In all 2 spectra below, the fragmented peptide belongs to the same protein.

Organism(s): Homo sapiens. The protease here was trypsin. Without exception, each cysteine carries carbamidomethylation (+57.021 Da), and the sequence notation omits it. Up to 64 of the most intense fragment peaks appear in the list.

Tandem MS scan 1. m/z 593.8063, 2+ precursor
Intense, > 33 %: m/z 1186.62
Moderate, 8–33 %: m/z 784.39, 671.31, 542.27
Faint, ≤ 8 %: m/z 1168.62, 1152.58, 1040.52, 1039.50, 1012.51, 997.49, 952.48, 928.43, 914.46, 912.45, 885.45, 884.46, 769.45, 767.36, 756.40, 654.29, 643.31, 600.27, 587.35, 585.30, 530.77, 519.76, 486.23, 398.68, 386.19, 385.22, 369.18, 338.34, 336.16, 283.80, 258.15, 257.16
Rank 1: RAEENALQQK (0.99)
Annotated peaks: y_5+ at 587.35, b_4+ at 486.23, b_5+ at 600.27, b_6+ at 671.31, b_6++ at 336.16, b_7+ at 784.39, b_8+ at 912.45, b_9+ at 1040.52, y_2-H2O+ at 257.16, y_2-NH3+ at 258.15, y_3-H2O+ at 385.22, y_9-H2O+ at 1012.51, b_7-NH3+ at 767.36, a_6+ at 643.31, a_7+ at 756.40, a_8+ at 884.46, precursor-NH3++ at 585.30, precursor+ at 1186.62

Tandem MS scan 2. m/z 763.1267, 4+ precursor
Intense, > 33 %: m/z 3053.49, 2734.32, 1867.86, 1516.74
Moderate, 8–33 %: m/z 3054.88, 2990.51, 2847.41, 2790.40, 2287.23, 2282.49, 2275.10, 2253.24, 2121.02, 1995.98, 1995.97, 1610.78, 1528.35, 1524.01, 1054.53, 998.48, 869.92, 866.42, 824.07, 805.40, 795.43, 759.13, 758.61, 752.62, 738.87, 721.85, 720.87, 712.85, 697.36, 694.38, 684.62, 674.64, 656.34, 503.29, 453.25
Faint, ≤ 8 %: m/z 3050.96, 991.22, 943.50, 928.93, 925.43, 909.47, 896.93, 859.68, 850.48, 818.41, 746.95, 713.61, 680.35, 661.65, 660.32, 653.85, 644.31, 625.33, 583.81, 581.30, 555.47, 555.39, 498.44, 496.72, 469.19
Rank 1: TTIHQLTMQKEEDTSGYRAQIDNLTR (0.99)
Annotated peaks: y_4+ at 503.29, y_10++ at 625.33, y_11++ at 653.85, y_12++ at 697.36, y_14++ at 805.40, y_15++ at 869.92, y_16+ at 1867.86, y_17+ at 1995.97, y_17++ at 998.48, y_22+++ at 866.42, y_23+ at 2734.32, y_24+ at 2847.41, b_4+ at 453.25, b_5+ at 581.30, b_6+ at 694.38, b_7+ at 795.43, b_9+ at 1054.53, b_11++ at 656.34, b_12++ at 720.87, y_13-H2O++ at 738.87, y_16-H2O++ at 925.43, precursor-H2O++++ at 758.61

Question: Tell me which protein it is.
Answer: Desmoplakin (DSP, P15924).